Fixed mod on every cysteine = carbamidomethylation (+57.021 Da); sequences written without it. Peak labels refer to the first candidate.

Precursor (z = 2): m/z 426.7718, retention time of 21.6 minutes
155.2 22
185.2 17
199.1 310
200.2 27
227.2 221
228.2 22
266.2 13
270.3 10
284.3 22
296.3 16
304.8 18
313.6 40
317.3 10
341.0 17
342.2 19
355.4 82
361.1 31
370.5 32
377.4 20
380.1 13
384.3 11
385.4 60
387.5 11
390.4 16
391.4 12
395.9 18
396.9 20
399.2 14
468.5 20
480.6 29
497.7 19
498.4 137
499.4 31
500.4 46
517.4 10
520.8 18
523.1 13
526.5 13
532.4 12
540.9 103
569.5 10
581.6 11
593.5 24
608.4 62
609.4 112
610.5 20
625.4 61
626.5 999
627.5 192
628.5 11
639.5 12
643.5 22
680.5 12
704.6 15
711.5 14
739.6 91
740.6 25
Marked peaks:
155.2,y1
199.1,a2
227.2,b2
284.3,y2
355.4,b3
370.5,y6(2+)
385.4,y3
498.4,y4
499.4,y4 M+1
608.4,y5-H2O
609.4,y5-NH3
610.5,y5-NH3 M+1
626.5,y5
627.5,y5 M+1
739.6,y6
740.6,y6 M+1
Top hit: LLQLTEK[Label:13C(6)15N(2)]
ID confidence: 0.99
Alternatives: none found
Modifications: a heavy SILAC label on K7
Elemental formula: C32[13C]6H69N7[15N]2O12
Theoretical neutral mass: 851.5208 Da
Mass error: +9.7 ppm
Backbone bonds with an ion: 6 of 6
Organism: Mus musculus
Observed mass: 851.529 Da
Stretches of unproven order: none

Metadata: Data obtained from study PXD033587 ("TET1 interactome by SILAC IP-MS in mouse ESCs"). In terms of species, the sample is from Mus musculus. The sample: material: embryonic stem cells; silac mix: empty vector IP (light) vs Tet1 FLAG IP (heavy). Proteins were digested with trypsin. Which instrument and fragmentation? LTQ Orbitrap Velos and CID. Fragment tolerance: 0.5 m/z.